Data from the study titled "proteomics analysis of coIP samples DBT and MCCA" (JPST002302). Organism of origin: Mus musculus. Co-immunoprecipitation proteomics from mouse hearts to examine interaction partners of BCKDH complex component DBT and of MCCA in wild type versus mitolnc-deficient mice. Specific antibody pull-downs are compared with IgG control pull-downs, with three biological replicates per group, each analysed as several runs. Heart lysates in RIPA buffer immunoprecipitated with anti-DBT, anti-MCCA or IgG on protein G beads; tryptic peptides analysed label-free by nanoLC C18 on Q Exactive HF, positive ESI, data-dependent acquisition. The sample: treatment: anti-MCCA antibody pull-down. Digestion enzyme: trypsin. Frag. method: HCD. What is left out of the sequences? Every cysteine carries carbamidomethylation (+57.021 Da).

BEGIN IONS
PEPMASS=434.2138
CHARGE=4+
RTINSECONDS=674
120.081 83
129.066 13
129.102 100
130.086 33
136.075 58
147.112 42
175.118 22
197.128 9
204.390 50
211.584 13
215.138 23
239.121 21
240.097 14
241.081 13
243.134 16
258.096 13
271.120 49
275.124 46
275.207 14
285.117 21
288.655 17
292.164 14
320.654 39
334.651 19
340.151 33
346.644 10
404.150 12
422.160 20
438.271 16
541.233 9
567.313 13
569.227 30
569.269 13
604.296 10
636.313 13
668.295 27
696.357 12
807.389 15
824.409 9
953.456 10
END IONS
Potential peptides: {"HHM[+15.9949]FVLEQEEYKK": "99%"}
Modified residues: oxidation on M3
Molecular formula: C78H116N20O23S
Monoisotopic mass: 1732.8243 Da
Share of listed intensity explained: 67%
Cleavages seen: 11 of 12
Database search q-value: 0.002
Neutral mass: 1732.826 Da
Residues the ladder does not order: none
Marked peaks:
120.081 → imm F
129.102 → y1-H2O
130.086 → y1-NH3
136.075 → imm Y
147.112 → y1
211.584 → b3(2+)
215.138 → int(LE-CO)
243.134 → int(LE)
275.124 → b2
275.207 → y2
285.117 → b4(2+)
292.164 → int(YK)
334.651 → b5(2+)
404.150 → b3-H2O
422.160 → b3
438.271 → y3
541.233 → a4
567.313 → y4
569.227 → b4
604.296 → b5-CH4SO
668.295 → b5
696.357 → y5
807.389 → y6-NH3
824.409 → y6
953.456 → y7